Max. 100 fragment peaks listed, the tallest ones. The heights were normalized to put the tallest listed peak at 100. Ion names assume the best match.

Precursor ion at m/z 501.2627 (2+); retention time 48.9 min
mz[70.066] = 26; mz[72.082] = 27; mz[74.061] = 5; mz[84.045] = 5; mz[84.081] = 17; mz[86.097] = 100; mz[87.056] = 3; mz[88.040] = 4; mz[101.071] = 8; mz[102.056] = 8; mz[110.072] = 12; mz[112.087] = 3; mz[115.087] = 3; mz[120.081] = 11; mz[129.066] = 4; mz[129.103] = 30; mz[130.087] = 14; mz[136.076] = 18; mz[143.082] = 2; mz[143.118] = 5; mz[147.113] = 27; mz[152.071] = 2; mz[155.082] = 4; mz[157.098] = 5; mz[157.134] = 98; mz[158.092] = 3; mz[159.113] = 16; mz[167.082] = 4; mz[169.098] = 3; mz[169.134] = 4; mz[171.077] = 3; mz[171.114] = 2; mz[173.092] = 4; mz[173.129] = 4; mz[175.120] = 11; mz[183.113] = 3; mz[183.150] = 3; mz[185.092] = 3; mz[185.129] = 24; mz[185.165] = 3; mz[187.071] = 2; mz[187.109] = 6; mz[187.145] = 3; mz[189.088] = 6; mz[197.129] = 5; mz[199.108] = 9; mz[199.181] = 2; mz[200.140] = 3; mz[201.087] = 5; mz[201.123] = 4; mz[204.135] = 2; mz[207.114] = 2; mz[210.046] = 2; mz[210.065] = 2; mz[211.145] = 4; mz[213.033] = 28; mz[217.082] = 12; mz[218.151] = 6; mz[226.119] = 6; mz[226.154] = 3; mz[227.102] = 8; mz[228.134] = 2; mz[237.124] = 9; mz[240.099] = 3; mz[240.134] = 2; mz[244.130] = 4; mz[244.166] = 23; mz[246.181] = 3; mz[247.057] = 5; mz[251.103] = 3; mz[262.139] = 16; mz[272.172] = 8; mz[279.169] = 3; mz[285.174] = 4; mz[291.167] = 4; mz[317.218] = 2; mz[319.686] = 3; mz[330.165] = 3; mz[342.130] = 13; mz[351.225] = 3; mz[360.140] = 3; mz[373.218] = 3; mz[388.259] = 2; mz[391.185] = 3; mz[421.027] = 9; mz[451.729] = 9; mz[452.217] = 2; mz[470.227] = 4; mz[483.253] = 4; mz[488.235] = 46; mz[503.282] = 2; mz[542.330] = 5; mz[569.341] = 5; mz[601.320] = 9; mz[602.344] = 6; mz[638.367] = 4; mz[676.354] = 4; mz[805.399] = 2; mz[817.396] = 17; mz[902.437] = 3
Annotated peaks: 147.113 -> y1 +K, 262.139 -> y2 +D, 391.185 -> y3 +E, 488.235 -> y4 +P, 601.320 -> y5 +L, 817.396 -> y7 +SE, 185.129 -> b2 +AI, 129.103 -> y1-18, 130.087 -> y1-17, 244.130 -> y2-18, 470.227 -> y4-18, 157.134 -> a2, 244.166 -> a3, 173.129 -> internal IS-28, 183.113 -> internal IS-18, 183.150 -> internal LP-28, 189.088 -> internal SE-28, 199.108 -> internal PE-28, 201.123 -> internal IS, 211.145 -> internal LP, 217.082 -> internal SE, 227.102 -> internal PE, 330.165 -> internal ISE, 342.130 -> internal PED, 70.066 -> immonium P, 84.045 -> immonium E-18, 84.081 -> immonium K-17, 86.097 -> immonium L/I, 88.040 -> immonium D, 102.056 -> immonium E
Peptide: AISELPEDK
Match confidence: 99%
Other contenders: none
Monoisotopic mass: 1000.5077 Da | Mass error: +3.1 ppm | Share of listed intensity explained: 60% | Cleavages seen: 6 of 8 | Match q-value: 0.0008 | From protein: Pre-mRNA-splicing factor SYF1 (syf-1, P91175) | Location: 659-667 | Organism: Caenorhabditis elegans

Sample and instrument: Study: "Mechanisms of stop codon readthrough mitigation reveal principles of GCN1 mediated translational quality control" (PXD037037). The study covers Caenorhabditis elegans and Homo sapiens. Proteins were digested with trypsin. These are HCD spectra acquired on Q Exactive HF.